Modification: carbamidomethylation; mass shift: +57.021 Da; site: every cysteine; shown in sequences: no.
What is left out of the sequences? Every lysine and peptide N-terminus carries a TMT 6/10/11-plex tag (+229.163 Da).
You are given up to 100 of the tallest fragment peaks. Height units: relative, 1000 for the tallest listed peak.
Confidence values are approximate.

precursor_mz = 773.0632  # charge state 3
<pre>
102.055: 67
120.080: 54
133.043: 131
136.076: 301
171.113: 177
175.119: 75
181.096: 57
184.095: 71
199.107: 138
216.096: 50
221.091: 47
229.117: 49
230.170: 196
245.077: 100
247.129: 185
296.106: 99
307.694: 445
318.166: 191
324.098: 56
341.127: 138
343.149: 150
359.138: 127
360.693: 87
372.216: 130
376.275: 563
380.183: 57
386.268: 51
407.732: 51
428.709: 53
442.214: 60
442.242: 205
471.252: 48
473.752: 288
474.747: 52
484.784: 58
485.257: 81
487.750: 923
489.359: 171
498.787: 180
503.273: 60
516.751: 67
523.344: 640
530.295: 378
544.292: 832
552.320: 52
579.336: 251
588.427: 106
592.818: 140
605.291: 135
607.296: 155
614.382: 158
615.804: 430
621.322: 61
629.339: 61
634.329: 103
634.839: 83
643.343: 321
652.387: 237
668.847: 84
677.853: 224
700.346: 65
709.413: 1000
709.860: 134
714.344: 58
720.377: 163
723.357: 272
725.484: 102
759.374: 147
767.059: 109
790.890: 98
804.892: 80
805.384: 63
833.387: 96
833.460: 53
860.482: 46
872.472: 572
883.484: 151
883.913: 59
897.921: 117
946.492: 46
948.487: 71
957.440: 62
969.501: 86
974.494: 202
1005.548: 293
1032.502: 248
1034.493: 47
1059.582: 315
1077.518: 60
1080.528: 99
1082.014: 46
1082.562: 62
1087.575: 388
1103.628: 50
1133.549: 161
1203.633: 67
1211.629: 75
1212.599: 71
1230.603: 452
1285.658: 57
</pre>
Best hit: RIDEACLPTCYGEFK (confidence 99%)
Modified residues: only the fixed ones; Formula: C96[13C]8H163N23[15N]2O30S2; Precursor mass error: +1.3 ppm; Matched intensity: 65%; Bond coverage: 13 of 14; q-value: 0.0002
Fragment annotation:
mz,ion
376.275,y1
523.344,y2
652.387,y3
709.413,y4
872.472,y5
1032.502,y6
516.751,y6++
1133.549,y7
1230.603,y8
615.804,y8++
386.268,b1
614.382,b3
307.694,b3++
372.216,b4++
407.732,b5++
974.494,b6
487.750,b6++
1087.575,b7
544.292,b7++
592.818,b8++
643.343,b9++
723.357,b10++
804.892,b11++
897.921,b13++
1212.599,y8-H2O
607.296,y8-NH3++
946.492,a6
1059.582,a7
767.059,precursor-H2O+++
171.113,int(PT-CO)
181.096,int(PT-H2O)
199.107,int(PT)
221.091,int(YG)
229.117,int(ID)
245.077,int(DE)
296.106,int(CY-CO)
324.098,int(CY)
341.127,int(PTC-H2O)
359.138,int(PTC)
442.214,int(ACLP)
102.055,imm E
120.080,imm F
133.043,imm C(cam)
136.076,imm Y
230.170,intact tag

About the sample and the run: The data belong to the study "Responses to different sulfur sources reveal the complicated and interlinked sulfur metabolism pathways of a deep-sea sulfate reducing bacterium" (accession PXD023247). organism=Oceanidesulfovibrio marinus. Sample details: run type: fraction series; strain: CS1; material: cells. Protease used: trypsin. The fragmentation method was HCD, and the measurements were made on Q Exactive Plus.